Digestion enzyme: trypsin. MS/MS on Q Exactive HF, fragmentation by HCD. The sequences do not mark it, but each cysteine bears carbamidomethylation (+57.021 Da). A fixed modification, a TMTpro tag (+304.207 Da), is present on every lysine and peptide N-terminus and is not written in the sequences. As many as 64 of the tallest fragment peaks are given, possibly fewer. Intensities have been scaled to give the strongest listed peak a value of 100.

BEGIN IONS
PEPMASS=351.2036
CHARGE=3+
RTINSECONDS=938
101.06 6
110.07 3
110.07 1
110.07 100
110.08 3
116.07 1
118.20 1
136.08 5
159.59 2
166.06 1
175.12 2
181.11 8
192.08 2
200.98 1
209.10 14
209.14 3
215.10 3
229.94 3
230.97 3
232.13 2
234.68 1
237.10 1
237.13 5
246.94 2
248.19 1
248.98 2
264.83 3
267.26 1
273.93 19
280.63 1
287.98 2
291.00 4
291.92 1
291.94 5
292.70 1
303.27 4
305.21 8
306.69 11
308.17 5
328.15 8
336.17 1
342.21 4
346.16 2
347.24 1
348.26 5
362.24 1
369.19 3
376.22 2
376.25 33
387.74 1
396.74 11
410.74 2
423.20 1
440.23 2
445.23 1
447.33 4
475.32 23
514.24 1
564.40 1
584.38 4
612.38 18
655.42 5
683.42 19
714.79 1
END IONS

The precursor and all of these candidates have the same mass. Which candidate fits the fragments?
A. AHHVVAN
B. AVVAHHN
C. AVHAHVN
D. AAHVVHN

C
Per candidate, the matched b and y ions number 1 for A, 2 for B, 10 for C and 4 for D.

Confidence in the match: 90%
Annotation: 110.07 is imm(H), 181.11 is int. HA-CO, 209.10 is int. HA, 209.14 is int. VH-CO, 215.10 is y2-NH3, 232.13 is y2, 237.13 is int. VH, 280.63 is y5-NH3++, 305.21 is tag ion, 306.69 is b3++, 308.17 is int. VHA, 342.21 is b4++, 346.16 is int. HAH, 348.26 is a1, 369.19 is y3, 376.25 is b1, 410.74 is b5++, 423.20 is y4-NH3, 440.23 is y4, 445.23 is int. VHAH, 447.33 is a2, 475.32 is b2, 584.38 is a3, 612.38 is b3, 655.42 is a4, 683.42 is b4